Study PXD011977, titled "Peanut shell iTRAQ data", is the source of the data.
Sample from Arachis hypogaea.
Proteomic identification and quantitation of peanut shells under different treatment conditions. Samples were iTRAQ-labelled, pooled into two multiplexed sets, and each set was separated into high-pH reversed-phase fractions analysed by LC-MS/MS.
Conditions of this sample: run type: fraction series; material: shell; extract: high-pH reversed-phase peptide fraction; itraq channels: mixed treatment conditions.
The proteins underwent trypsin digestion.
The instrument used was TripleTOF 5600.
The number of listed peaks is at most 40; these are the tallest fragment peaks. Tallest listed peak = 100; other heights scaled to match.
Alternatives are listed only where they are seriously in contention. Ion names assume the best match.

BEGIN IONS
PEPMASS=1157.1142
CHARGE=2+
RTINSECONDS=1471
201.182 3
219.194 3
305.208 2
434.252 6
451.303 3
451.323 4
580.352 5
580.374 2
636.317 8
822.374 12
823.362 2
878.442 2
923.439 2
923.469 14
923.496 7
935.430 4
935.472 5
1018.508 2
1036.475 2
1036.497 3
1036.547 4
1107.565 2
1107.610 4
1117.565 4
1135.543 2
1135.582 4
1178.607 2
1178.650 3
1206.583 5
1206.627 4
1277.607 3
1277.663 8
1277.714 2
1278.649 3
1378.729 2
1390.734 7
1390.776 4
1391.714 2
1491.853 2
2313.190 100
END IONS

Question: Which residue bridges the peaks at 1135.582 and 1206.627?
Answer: The peaks are 71.045 apart, matching alanine (A) with residue mass 71.037.

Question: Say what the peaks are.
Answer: {"y(1)": 451.323, "y(2)": 580.352, "y(5)": 923.469, "y(6)": 1036.547, "y(7)": 1107.610, "y(8)": 1178.650, "y(9)": 1277.714, "y(10)": 1378.729, "y(11)": 1491.853, "b(1)": 434.252, "b(3)": 636.317, "b(5)": 822.374, "b(6)": 935.472, "b(7)": 1036.497, "b(8)": 1135.582, "b(9)": 1206.627, "b(10)": 1277.663, "b(11)": 1390.734, "b(7)-H2O": 1018.508, "b(8)-H2O": 1117.565}

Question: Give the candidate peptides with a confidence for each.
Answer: [iTRAQ8plex]-ESDADITVAALPMDEK[iTRAQ8plex]
Confidence: 0.99
Other contenders: none

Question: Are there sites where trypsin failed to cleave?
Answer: Zero.